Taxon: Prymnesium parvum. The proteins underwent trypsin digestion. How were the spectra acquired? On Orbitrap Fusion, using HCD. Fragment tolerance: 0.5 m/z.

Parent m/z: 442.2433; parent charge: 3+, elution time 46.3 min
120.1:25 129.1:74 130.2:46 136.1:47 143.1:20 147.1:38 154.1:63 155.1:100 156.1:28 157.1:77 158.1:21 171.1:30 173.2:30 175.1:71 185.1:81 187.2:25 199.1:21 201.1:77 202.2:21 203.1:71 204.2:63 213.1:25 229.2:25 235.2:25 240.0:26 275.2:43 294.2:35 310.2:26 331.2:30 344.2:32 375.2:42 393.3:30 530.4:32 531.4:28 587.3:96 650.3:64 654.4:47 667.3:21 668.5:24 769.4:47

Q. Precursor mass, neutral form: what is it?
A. 1323.708 Da [(m/z − 1.00728) × 3].

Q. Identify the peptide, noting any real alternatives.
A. VEQTVTHELLR 99%

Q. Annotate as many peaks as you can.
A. {"y1-H2O": 157.1, "y1": 175.1, "a2": 201.1, "b2": 229.2, "y4": 530.4, "y5": 667.3}

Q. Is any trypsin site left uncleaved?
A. None present.

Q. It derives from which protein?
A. Mitochondrial inner membrane protease ATP23 (AB1Y20_021679, A0AB34JKG4), residues 124 to 134.

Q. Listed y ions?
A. y1, y4 and y5.